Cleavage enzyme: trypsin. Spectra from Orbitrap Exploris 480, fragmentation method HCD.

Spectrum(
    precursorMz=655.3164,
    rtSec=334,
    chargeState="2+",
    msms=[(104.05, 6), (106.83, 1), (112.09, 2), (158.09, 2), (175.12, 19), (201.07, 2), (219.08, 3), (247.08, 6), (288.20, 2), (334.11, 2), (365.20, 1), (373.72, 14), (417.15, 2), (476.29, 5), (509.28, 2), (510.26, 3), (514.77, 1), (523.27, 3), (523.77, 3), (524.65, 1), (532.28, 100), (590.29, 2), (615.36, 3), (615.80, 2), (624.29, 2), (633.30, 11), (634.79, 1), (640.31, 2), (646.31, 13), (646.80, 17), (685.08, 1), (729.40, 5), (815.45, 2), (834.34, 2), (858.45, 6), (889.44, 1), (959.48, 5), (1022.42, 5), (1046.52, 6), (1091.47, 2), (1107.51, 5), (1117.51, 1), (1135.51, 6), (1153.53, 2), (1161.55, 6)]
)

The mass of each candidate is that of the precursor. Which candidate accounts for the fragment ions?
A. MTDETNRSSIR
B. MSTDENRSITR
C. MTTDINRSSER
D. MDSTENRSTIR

Option D: MDSTENRSTIR.

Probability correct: 99%
Fragment matches:
104.05 → imm. M
112.09 → imm. R-NH3
158.09 → y1-NH3
175.12 → y1
219.08 → a2
247.08 → b2
288.20 → y2
334.11 → b3
365.20 → y6-NH3^2
373.72 → y6^2
417.15 → b4-H2O
476.29 → y4
523.27 → y9-H2O^2
523.77 → y9-NH3^2
532.28 → y9^2
615.36 → y5-NH3
646.31 → precursor-H2O^2
646.80 → precursor-NH3^2
729.40 → y6-NH3
834.34 → b7
858.45 → y7-NH3
959.48 → y8-NH3
1022.42 → b9
1046.52 → y9-NH3
1107.51 → a10
1117.51 → b10-H2O
1135.51 → b10
1161.55 → y10-NH3